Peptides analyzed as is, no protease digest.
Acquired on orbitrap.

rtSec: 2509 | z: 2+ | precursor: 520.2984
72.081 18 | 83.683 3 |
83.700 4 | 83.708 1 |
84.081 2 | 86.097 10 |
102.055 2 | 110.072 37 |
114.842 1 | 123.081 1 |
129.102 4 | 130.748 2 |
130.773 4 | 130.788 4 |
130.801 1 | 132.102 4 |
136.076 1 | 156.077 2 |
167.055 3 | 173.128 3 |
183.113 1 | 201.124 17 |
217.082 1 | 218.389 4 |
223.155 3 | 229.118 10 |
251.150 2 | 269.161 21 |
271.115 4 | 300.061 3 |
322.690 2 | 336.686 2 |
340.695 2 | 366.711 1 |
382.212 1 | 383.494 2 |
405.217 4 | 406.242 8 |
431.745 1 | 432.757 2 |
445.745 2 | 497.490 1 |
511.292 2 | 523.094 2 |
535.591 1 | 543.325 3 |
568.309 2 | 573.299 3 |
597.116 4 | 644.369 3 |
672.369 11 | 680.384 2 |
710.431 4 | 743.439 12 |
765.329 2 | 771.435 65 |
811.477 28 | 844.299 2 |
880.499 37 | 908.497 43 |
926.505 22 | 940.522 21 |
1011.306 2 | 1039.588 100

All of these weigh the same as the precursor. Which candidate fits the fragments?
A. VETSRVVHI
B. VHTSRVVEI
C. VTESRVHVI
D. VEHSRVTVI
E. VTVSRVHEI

Chosen: A (VETSRVVHI). Match counts for b and y ions: 12 for A, 5 for B, 9 for C, 7 for D and 5 for E.

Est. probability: 99%
Fragment assignments: imm(V) = 72.08, imm(L/I) = 86.10, imm(E) = 102.06, imm(H) = 110.07, y1 = 132.10, a2 = 201.12, b2 = 229.12, y2-18 = 251.15, y2 = 269.16, b6^2 = 336.69, y7^2 = 406.24, b8-18^2 = 445.75, prec-18^2 = 511.29, b5 = 573.30, a6 = 644.37, b6 = 672.37, y6 = 710.43, a7 = 743.44, b7 = 771.44, y7 = 811.48, a8 = 880.50, b8 = 908.50, y8 = 940.52, prec = 1039.59